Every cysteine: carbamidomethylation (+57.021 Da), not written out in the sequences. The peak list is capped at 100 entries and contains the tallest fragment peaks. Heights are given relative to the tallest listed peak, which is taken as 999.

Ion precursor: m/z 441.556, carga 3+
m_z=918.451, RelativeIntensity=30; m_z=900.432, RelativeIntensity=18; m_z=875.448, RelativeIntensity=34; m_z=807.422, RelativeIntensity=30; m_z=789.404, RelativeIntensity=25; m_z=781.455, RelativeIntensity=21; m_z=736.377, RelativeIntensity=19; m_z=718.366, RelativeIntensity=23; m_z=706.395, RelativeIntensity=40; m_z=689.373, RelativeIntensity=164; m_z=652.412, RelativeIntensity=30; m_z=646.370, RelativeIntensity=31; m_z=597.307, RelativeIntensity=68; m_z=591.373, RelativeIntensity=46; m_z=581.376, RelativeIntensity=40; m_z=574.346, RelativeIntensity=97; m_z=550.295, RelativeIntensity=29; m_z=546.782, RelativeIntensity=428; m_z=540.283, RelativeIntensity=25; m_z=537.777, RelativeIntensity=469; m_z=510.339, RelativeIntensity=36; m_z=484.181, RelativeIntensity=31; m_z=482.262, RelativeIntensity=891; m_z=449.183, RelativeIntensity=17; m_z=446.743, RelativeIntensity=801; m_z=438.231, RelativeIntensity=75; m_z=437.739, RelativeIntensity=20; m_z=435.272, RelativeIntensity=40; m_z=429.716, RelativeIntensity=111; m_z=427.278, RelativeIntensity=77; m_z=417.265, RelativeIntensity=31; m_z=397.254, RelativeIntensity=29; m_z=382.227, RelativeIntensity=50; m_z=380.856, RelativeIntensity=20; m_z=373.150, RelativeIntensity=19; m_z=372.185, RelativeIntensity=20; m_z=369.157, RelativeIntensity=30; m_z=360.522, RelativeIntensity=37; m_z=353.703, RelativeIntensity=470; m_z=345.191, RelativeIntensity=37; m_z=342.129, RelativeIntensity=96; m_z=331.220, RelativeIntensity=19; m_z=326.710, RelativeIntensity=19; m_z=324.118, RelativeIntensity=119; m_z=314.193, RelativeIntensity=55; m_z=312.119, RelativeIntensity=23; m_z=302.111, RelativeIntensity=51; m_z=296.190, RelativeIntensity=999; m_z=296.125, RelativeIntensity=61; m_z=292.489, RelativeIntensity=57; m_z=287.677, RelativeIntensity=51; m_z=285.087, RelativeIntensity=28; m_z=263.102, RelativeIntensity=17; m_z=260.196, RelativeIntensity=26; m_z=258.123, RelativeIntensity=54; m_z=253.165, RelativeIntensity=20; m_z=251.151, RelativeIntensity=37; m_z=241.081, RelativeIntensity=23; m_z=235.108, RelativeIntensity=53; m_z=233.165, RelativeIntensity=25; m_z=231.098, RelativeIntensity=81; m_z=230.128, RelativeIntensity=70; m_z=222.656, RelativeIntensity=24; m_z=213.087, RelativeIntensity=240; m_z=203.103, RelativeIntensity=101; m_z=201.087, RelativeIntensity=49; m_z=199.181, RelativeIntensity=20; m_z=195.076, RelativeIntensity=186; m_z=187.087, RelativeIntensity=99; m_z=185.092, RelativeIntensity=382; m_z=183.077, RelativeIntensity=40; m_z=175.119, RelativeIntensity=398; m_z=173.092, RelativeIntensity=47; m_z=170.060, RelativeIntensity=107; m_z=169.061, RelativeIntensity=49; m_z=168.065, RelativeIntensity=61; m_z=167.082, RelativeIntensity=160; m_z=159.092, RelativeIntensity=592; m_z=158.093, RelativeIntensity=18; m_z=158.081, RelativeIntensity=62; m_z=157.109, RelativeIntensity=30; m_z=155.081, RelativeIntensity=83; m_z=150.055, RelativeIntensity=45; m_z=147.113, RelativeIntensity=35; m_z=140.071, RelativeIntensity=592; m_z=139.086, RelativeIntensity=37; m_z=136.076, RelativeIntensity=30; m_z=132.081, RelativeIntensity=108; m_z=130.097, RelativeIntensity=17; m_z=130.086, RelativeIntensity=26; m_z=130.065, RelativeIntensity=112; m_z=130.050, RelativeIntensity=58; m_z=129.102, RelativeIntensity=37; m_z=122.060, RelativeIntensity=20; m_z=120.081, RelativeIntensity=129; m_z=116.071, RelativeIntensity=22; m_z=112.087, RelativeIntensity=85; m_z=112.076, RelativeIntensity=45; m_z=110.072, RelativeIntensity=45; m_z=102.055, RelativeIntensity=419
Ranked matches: {"ETEAWDFLRR": "secure"}
Modifications: none | Molecular formula: C59H87N17O18 | Intensity explained: 67% | Cleavages seen: 9 of 9 | Species: Homo sapiens | Stretches of unproven order: none
Peak annotations:
- 102.055: a1
- 112.087: immonium R-NH3
- 120.081: immonium F
- 157.109: y1-H2O
- 158.093: y1-NH3
- 159.092: immonium W
- 173.092: internal EA-CO
- 175.119: y1
- 183.077: internal EA-H2O
- 201.087: internal EA
- 203.103: a2
- 213.087: b2-H2O
- 222.656: y3^2+
- 230.128: internal AW-CO
- 231.098: b2
- 235.108: internal DF-CO
- 258.123: internal AW
- 263.102: internal DF
- 287.677: y4-NH3^2+
- 296.190: y4^2+
- 302.111: internal WD
- 314.193: y2-NH3
- 331.220: y2
- 342.129: b3-H2O
- 345.191: y5-NH3^2+
- 353.703: y5^2+
- 373.150: internal AWD
- 427.278: y3-NH3
- 437.739: y6-H2O^2+
- 438.231: y6-NH3^2+
- 446.743: y6^2+
- 449.183: internal WDF
- 482.262: y7^2+
- 537.777: y8-H2O^2+
- 546.782: y8^2+
- 574.346: y4-NH3
- 591.373: y4
- 597.307: y9^2+
- 689.373: y5-NH3
- 706.395: y5
- 875.448: y6-NH3

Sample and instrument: Material from Homo sapiens was analysed. Experimental condition: method: Q Exactive, LC-MS/MS. Enzymatic digestion was performed using trypsin. Ion dissociation was performed by HCD.